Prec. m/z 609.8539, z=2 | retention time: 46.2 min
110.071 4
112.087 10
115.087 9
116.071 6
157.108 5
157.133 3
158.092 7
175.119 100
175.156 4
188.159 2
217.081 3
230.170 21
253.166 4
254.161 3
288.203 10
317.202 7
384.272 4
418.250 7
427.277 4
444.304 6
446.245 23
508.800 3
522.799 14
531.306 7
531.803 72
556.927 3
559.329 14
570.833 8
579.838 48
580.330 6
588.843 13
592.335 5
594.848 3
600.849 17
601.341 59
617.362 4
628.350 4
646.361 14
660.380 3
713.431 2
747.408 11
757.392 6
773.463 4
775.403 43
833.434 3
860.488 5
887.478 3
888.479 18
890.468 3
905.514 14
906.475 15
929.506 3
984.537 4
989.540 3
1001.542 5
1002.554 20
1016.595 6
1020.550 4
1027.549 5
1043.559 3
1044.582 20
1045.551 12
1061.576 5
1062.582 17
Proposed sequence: [TMT6plex]-SEISELRR (prob. 85%)
Modified residues: a TMT 6/10/11-plex tag on the N-terminus | Formula: C48[13C]4H92N15[15N]O17 | Monoisotopic mass: 1217.6931 Da | Error: +0.1 ppm | Matched intensity: 53% | Bond coverage: 6 of 7 | Order not fixed by the main ion series: L6-R7
Peak annotations: 112.09 (imm(R-NH3)) | 157.11 (y1-H2O) | 158.09 (y1-NH3) | 175.12 (y1) | 217.08 (SE internal) | 230.17 (intact tag) | 317.20 (b1) | 418.25 (a2) | 427.28 (y3-NH3) | 444.30 (y3) | 446.25 (b2) | 522.80 (b7^2) | 559.33 (b3) | 600.85 (precursor-H2O^2) | 601.34 (precursor-NH3^2) | 628.35 (b4-H2O) | 646.36 (b4) | 660.38 (y5) | 747.41 (a5) | 757.39 (b5-H2O) | 773.46 (y6) | 775.40 (b5) | 1016.60 (a7) | 1044.58 (b7)

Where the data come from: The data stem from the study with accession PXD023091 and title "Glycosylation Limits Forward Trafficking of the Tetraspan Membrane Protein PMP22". The sample material stems from Homo sapiens. Conditions of this sample: strain: HEK293; material: cell lysate; treatment: anti-myc co-immunoprecipitation (PMP22 bait); extract: anti-myc immunoprecipitate; method: TMT 6-plex, MudPIT LC-MS/MS. Protease for the digest: trypsin. MS/MS fragmentation: HCD.